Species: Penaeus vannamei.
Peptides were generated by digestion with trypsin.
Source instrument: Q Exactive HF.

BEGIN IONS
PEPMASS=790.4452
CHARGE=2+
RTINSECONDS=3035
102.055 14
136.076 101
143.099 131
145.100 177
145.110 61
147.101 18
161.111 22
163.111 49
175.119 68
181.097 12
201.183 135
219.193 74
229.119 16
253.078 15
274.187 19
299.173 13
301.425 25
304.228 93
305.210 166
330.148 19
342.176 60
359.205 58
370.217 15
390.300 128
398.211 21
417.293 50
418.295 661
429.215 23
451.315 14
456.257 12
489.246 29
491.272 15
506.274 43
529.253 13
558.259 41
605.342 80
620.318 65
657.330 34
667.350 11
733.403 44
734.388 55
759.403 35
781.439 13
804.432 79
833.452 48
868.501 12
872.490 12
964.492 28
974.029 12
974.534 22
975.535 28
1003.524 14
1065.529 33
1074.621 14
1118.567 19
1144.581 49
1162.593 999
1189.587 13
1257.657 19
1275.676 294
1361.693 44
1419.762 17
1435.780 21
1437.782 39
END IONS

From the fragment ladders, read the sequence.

With m/z 790.4452 and charge 2+, the precursor has a neutral mass of 1578.876 Da.

In the y series, reading runs from the C-terminus and begins at water plus a proton (19.018):
y1 175.119: +156.101 = R
y3 359.205: +184.086 = a gap (could be P + S, in either order)
y4 506.274: +147.069 = F
y5 605.342: +99.068 = V
y6 734.388: +129.046 = E
y7 833.452: +99.064 = V
y8 964.492: +131.040 = M
y9 1065.529: +101.037 = T
y10 1162.593: +97.064 = P
MH+ minus the last y ion: 417.29 = L/I with the terminal +304.21

For the b series, read from the N-terminus and start from a proton (1.007):
b1 418.295: +417.288 = L/I with the terminal +304.21
b ion 1074.621: +656.326 = unidentified residues

Putting the steps together: [+304.2054]-LPTMVEVF[184.086 Da]R. This is not a full sequence. Any L could be I.

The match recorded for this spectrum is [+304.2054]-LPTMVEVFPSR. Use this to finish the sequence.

- PS: calculated 184.085, observed 184.086
Whole peptide: calculated 1578.875 Da, measured 1578.876.

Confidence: 0.99
Fragment matches: 175.119 = y1 +R; 359.205 = y3 +PS; 506.274 = y4 +F; 605.342 = y5 +V; 734.388 = y6 +E; 833.452 = y7 +V; 964.492 = y8 +M; 1065.529 = y9 +T; 1162.593 = y10 +P; 418.295 = b1 +[+304.2054]-L; 1074.621 = b7; 342.176 = y3-17; 489.246 = y4-17; 1144.581 = y10-18; 390.300 = a1; 781.439 = parent-18(2+); 229.119 = internal-VE; 330.148 = internal-PTM; 429.215 = internal-PTMV; 558.259 = internal-PTMVE; 657.330 = internal-PTMVEV; 102.055 = imm. E; 305.210 = tag ion